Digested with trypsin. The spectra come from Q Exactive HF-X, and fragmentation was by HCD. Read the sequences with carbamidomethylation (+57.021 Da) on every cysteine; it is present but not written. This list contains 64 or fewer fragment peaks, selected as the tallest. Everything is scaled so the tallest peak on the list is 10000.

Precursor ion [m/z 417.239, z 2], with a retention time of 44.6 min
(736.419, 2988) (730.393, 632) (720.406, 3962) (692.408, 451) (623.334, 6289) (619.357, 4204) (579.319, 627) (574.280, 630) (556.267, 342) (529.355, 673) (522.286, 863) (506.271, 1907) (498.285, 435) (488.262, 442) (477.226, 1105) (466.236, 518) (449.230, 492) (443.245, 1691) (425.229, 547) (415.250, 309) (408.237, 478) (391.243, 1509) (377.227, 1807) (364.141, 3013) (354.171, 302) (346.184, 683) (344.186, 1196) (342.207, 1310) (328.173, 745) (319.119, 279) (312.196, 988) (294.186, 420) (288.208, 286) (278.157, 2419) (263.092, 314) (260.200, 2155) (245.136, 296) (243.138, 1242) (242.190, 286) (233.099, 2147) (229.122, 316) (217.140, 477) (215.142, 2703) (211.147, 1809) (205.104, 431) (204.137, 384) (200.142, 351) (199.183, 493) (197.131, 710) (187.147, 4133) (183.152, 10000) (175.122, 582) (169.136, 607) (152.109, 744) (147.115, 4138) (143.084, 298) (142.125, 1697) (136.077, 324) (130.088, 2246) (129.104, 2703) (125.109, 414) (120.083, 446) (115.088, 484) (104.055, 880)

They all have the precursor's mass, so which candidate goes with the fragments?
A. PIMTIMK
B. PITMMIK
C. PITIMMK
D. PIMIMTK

Answer: B
Ion types: b and y; matched: 6 for A, 9 for B, 7 for C and 4 for D.

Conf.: 99%
Fragment matches: 183.152 a2, 623.334 y5, 147.115 y1, 187.147 internal-IT-CO, 364.141 internal-TMM, 736.419 y6, 129.104 y1-H2O, 215.142 internal-IT, 130.088 y1-NH3, 260.200 y2, 233.099 internal-TM, 211.147 b2, 391.243 y3, 477.226 internal-ITMM, 312.196 b3, 104.055 imm M, 522.286 y4, 328.173 internal-ITM-H2O, 197.131 internal-IT-H2O, 346.184 internal-ITM, 574.280 b5, 425.229 b4-H2O, 408.237 precursor-H2O++, 217.140 internal-MI-CO, 205.104 internal-TM-CO, 294.186 b3-H2O, 556.267 b5-H2O, 263.092 internal-MM, 245.136 internal-MI, 242.190 y2-H2O